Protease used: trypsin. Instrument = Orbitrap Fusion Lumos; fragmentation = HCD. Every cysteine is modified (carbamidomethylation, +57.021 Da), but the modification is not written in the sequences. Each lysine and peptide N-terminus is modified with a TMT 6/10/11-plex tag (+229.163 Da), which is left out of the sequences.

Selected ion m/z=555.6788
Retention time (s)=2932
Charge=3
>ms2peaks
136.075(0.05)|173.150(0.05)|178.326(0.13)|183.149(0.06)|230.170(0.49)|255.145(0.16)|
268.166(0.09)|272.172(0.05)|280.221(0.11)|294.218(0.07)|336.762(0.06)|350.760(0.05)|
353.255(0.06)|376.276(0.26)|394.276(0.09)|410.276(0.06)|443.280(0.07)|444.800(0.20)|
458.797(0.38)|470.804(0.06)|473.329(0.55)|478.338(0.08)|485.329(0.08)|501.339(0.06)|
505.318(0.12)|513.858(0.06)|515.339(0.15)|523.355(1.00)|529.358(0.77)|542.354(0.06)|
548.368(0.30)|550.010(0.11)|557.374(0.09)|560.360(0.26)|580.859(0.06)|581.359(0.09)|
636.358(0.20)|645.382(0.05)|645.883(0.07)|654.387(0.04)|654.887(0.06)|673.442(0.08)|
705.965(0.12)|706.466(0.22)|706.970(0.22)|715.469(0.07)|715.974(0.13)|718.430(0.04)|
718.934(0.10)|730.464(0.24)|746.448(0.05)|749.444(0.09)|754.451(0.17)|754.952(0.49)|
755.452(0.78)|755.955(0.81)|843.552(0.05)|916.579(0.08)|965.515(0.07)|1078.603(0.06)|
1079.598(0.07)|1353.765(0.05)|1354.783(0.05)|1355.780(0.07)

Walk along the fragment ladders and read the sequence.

With a charge of 3+, the precursor at m/z 555.6788 amounts to 1664.015 Da as a neutral molecule.

y ladder, read from the C-terminal end, beginning with water plus a proton (19.018):
y1 376.276: +357.258 = K(+229.16)
y2 505.318: +129.042 = E
y3 636.358: +131.040 = M
y4 749.444: +113.086 = L/I
y6 965.515: +216.071 = a gap that fits D + T, or E + S (order open)
y7 1078.603: +113.088 = L/I
From the final y ion to the whole peptide (MH+): 586.42 = K(+229.16) with the terminal +229.16

Result: KL(216.071 Da)LMEK, incomplete where a mass is shown. L stands for leucine or isoleucine, which have the same mass.

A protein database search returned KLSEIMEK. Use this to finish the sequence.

SE accounts for the 216.071 gap (calc. 216.075).
Whole peptide: calculated 1664.015 Da, measured 1664.015.

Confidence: 99%
Labelled peaks: 230.170 -> whole tag; 458.797 -> b4²⁺; 376.276 -> y1; 636.358 -> y3; 515.339 -> b5²⁺; 505.318 -> y2; 749.444 -> y4; 394.276 -> b3²⁺; 916.579 -> b4; 645.883 -> b7²⁺ iso1; 294.218 -> b1²⁺; 1079.598 -> y7 iso1; 965.515 -> y6; 580.859 -> b6²⁺; 1078.603 -> y7; 350.760 -> b2²⁺; 645.382 -> b7²⁺